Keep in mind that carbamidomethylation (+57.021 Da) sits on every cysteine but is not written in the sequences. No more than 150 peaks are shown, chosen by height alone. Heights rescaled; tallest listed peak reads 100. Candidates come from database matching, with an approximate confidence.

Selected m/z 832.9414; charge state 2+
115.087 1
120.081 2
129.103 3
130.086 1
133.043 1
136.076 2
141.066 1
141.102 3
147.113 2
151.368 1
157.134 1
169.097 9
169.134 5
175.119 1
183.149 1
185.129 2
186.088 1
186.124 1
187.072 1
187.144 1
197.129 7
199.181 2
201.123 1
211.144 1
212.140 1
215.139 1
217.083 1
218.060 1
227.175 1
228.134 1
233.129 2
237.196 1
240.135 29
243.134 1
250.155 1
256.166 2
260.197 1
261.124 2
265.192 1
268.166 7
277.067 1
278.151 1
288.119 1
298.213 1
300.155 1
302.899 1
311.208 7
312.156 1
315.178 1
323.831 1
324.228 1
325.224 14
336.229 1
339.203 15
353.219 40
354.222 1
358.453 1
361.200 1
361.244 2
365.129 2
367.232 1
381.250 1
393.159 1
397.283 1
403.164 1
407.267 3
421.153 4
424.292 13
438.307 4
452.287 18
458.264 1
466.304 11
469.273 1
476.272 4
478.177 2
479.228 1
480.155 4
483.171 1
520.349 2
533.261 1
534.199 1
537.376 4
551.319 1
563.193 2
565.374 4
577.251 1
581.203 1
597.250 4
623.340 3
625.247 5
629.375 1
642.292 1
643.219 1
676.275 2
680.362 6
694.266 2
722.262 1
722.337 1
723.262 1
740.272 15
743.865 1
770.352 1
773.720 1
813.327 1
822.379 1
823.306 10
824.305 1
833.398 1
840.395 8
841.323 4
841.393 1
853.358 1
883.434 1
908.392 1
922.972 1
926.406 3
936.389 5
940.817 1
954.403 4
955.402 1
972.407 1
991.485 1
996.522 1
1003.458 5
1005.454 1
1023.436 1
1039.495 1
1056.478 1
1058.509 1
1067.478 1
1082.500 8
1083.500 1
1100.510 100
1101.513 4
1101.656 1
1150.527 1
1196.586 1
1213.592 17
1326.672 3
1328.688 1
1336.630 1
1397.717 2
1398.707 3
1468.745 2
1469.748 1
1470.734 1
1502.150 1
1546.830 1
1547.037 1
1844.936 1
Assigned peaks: 147.11: y1 +K; 260.20: y2 +I; 361.24: y3 +T; 476.27: y4 +D; 623.34: y5 +F; 680.36: y6 +G; 840.40: y7 +C; 1003.46: y8 +Y; 1100.51: y9 +P; 1213.59: y10 +I; 1326.67: y11 +L; 1397.72: y12 +A; 1468.75: y13 +A; 197.13: b2 +VP; 268.17: b3 +A; 339.20: b4 +A; 452.29: b5 +L; 565.37: b6 +I; 129.10: y1-H2O; 130.09: y1-NH3; 458.26: y4-H2O; 822.38: y7-H2O; 1082.50: y9-H2O; 250.16: b3-H2O; 169.13: a2; 311.21: a4; 424.29: a5; 537.38: a6; 141.10: int PA-CO; 157.13: int AL-CO; 169.10: int PA; 183.15: int IP-CO; 185.13: int AL; 187.14: int TI-CO; 199.18: int LI-CO; 211.14: int IP; 215.14: int TI; 217.08: int DT; 218.06: int CG; 227.18: int LI; 233.13: int PY-CO; 240.14: int PAA; 256.17: int AAL; 261.12: int PY; 298.21: int ALI; 324.23: int LIP; 353.22: int PAAL; 365.13: int CGF; 421.15: int PYC; 466.30: int PAALI; 478.18: int PYCG; 480.16: int CGFD; 625.25: int PYCGF; 740.27: int PYCGFD; 120.08: F immonium; 133.04: C(cam) immonium; 136.08: Y immonium; 354.22: int PAAL M+1; 841.39: y7 M+1; 1083.50: y9-H2O M+1; 1101.51: y9 M+1; 1469.75: y13 M+1
Best candidate: VPAALIPYCGFDTIK
Probability: 99%
Mods: only the fixed ones
Formula: C78H121N17O21S
Monoisotopic mass: 1663.8644 Da
Error: +2.3 ppm
Matched intensity: 80%
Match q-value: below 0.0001
Observed mass: 1663.868 Da
Order taken from the database: V1-P2

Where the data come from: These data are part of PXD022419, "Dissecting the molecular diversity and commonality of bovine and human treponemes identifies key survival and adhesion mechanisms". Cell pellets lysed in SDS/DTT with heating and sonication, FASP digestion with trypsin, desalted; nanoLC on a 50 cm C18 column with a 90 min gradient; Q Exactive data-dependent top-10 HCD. Conditions of this sample: organism: Treponema phagedenis; material: cell pellet. The enzyme used for digestion was trypsin. Instrument for these spectra: Q Exactive.